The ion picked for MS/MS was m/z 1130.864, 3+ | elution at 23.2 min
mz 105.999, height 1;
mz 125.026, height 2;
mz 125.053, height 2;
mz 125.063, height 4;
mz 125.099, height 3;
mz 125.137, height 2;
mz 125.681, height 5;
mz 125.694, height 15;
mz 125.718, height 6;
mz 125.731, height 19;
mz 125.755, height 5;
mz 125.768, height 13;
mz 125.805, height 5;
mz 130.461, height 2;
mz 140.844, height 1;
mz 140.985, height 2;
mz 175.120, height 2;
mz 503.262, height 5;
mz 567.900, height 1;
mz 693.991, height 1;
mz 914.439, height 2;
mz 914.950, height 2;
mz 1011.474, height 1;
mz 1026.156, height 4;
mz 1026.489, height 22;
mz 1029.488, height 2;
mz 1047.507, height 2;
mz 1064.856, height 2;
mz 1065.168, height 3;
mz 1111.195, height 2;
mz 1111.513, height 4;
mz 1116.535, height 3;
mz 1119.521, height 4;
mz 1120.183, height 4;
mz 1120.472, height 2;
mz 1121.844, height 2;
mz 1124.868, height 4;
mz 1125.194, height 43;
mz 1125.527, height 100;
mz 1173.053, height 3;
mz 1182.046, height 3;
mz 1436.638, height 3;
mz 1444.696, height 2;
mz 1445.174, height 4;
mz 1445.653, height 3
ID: QADSTIRQEEQQRQEQMQEATSGVESGPSR (about even)
Interpreted peaks: 175.12 [y1] | 503.26 [y5] | 914.44 [b15^2+] | 1026.16 [y27^3+] | 1029.49 [b9] | 1047.51 [y11] | 1124.87 [precursor-H2O^3+] | 1125.19 [precursor-NH3^3+] | 1125.53 [precursor-NH3^3+ 13C] | 1444.70 [y25^2+]

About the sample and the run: The protease here was trypsin. Mass spectrometer: Orbitrap Exploris 480. Fragmentation method: HCD.